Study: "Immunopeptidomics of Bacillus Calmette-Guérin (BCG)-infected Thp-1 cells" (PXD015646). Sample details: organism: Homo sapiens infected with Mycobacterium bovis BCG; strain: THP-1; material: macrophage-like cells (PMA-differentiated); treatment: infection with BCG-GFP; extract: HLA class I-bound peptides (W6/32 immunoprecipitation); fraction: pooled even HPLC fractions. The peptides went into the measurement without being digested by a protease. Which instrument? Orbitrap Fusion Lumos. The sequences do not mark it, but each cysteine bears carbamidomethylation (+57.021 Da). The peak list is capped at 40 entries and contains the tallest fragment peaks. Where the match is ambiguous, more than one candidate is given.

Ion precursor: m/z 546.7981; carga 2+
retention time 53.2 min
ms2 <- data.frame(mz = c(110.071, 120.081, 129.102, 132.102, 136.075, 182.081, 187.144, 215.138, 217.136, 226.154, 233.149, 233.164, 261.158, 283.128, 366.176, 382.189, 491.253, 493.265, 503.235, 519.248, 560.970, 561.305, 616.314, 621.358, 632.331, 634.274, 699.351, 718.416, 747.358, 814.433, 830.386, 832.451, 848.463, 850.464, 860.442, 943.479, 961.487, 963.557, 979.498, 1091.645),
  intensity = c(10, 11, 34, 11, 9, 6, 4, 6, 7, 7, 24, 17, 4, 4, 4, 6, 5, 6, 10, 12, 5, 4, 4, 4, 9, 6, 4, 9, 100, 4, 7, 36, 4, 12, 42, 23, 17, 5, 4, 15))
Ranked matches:
- IMHHIDITL [0.99]
PTMs: none | Elemental formula: C49H81N13O13S | Calculated mass: 1091.5798 Da | Precursor mass error: +1.7 ppm | Bond coverage: 8 of 8 | Source protein: Nipped-B-like protein (NIPBL, Q6KC79) | Residues: 2449-2457 | Measured neutral mass: 1091.582 Da
Assignments:
110.071  imm(H)
132.102  y1
215.138  y2-H2O
217.136  a2
233.149  y2
366.176  HID internal
382.189  b3
491.253  a4
503.235  HHID internal
519.248  b4
632.331  b5
747.358  b6
832.451  a7
848.463  y7
860.442  b7
943.479  b8-H2O
961.487  b8
979.498  y8